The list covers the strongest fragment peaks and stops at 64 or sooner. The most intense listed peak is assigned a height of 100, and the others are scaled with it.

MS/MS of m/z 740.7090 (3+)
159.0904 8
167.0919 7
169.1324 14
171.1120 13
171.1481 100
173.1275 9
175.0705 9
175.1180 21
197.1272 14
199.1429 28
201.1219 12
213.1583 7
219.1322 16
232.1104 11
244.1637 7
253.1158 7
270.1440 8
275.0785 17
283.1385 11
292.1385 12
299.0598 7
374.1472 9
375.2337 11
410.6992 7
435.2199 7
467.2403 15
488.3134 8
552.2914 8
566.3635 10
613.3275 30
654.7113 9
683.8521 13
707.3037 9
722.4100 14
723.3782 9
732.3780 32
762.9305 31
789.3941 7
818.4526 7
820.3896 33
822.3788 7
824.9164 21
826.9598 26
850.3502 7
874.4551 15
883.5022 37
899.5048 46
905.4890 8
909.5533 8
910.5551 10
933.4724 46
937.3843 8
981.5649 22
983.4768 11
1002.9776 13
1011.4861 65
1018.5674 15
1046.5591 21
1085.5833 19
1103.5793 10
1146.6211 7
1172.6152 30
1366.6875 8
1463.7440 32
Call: VVGGC(cam)VANPH(cam)SWPWQISLR
Reliability: 0.90
Chemical formula: C100H150N30O26S | Precursor mass error: -0.3 ppm | Explained intensity: 52% | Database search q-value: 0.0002 | Observed mass: 2219.105 Da
What each peak is:
| m/z | ion |
|---|---|
| 175.1180 | y(1) |
| 375.2337 | y(3) |
| 488.3134 | y(4) |
| 899.5048 | y(7) |
| 1085.5833 | y(8) |
| 1172.6152 | y(9) |
| 1366.6875 | y(10) |
| 683.8521 | y(10) 2+ |
| 1463.7440 | y(11) |
| 732.3780 | y(11) 2+ |
| 789.3941 | y(12) 2+ |
| 824.9164 | y(13) 2+ |
| 874.4551 | y(14) 2+ |
| 1011.4861 | y(17) 2+ |
| 199.1429 | b(2) |
| 723.3782 | y(11)-H2O 2+ |
| 1002.9776 | y(17)-NH3 2+ |
| 171.1481 | a(2) |
| 171.1120 | int. VA |
| 173.1275 | int. IS-CO |
| 201.1219 | int. IS |
| 275.0785 | int. GGC(cam) |
| 283.1385 | int. ANP |
| 292.1385 | int. PH(cam) |
| 374.1472 | int. VGGC(cam) |
| 159.0904 | imm(W) |

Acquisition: Cleavage enzyme: trypsin. Note that the data were acquired on Q Exactive with HCD fragmentation.